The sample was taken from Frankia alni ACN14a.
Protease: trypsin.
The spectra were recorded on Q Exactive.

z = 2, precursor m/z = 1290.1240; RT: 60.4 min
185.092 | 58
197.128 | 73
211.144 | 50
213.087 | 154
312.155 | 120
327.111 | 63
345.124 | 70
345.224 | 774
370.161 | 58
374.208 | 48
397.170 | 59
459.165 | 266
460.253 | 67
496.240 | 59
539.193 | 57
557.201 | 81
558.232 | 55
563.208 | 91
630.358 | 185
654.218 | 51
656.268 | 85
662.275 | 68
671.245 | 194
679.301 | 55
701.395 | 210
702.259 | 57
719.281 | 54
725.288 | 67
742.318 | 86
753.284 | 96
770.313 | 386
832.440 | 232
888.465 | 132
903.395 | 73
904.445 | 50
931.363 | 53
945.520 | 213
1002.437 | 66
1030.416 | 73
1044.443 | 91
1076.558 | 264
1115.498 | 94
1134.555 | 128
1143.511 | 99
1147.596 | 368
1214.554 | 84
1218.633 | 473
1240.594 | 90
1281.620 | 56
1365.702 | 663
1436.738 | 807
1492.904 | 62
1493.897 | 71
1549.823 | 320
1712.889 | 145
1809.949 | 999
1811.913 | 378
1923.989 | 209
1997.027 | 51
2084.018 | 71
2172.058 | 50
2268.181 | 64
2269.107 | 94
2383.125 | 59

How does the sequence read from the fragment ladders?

Precursor: m/z 1290.1240; charge: 2+; neutral mass: 2578.233 Da.

y series, reading in from the C-terminus, initial value water plus a proton (19.018):
y(n) 345.224: +326.206 = an unresolved gap
y(n) 460.253: +115.029 = D
y(n) 630.358: +170.105 = a mass that would fit A + V, or G + L/I
y(n) 701.395: +71.037 = A
y(n) 832.440: +131.045 = M
y(n) 945.520: +113.080 = L/I
y(n) 1076.558: +131.038 = M
y(n) 1147.596: +71.038 = A
y(n) 1218.633: +71.037 = A
y(n) 1365.702: +147.069 = F
y(n) 1436.738: +71.036 = A
y(n) 1549.823: +113.085 = L/I
y(n) 1712.889: +163.066 = Y
y(n) 1809.949: +97.060 = P
y(n) 1923.989: +114.040 = N
y(n) 2084.018: +160.029 = C(+57.02)
y(n) 2383.125: +299.107 = an unresolved gap
From the last y ion to the intact peptide (MH+): 196.12 = a mass that would fit P + V

b ladder, read from the N-terminal end, beginning with a proton (1.007):
b2 197.128: +196.121 = a mass that would fit P + V
b3 312.155: +115.027 = D
b5 496.240: +184.085 = a mass that would fit P + S
b6 656.268: +160.028 = C(+57.02)
b7 770.313: +114.045 = N
b(n) 1143.511: +373.198 = an unresolved gap
b(n) 1214.554: +71.043 = A

Together the steps give {196.121}D{184.085}C(cam)NPYLAFAAMLMA{170.105}D{326.206}, with each open stretch written as its mass. Read L as L or I.

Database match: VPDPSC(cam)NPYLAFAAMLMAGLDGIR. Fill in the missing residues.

196.121 Da is VP, whose residues add up to 196.121.
184.085 Da is PS, whose residues add up to 184.085.
170.105 Da is GL, whose residues add up to 170.106.
326.206 Da is GIR, whose residues add up to 326.207.
Calculated mass 2578.238 Da; observed 2578.233 Da.

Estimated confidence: secure, 99%
Interpreted peaks: 345.224: y3 +GIR | 460.253: y4 +D | 630.358: y6 +GL | 701.395: y7 +A | 832.440: y8 +M | 945.520: y9 +L | 1076.558: y10 +M | 1147.596: y11 +A | 1218.633: y12 +A | 1365.702: y13 +F | 1436.738: y14 +A | 1549.823: y15 +L | 1712.889: y16 +Y | 1809.949: y17 +P | 1923.989: y18 +N | 2084.018: y19 +C(cam) | 1134.555: y21++ +PS | 2383.125: y22 +D | 1240.594: y23++ +P | 197.128: b2 +VP | 312.155: b3 +D | 496.240: b5 +PS | 656.268: b6 +C(cam) | 770.313: b7 +N | 1143.511: b10 +PYL | 1214.554: b11 +A | 753.284: b7-NH3 | 742.318: a7 | 1281.620: prec-NH3++ | 185.092: int PS | 213.087: int PD | 327.111: int PSC(cam)-H2O | 345.124: int PSC(cam) | 374.208: int PYL | 397.170: int PDPS | 459.165: int PSC(cam)N | 557.201: int PDPSC(cam) | 671.245: int PDPSC(cam)N | 719.281: int PSC(cam)NPY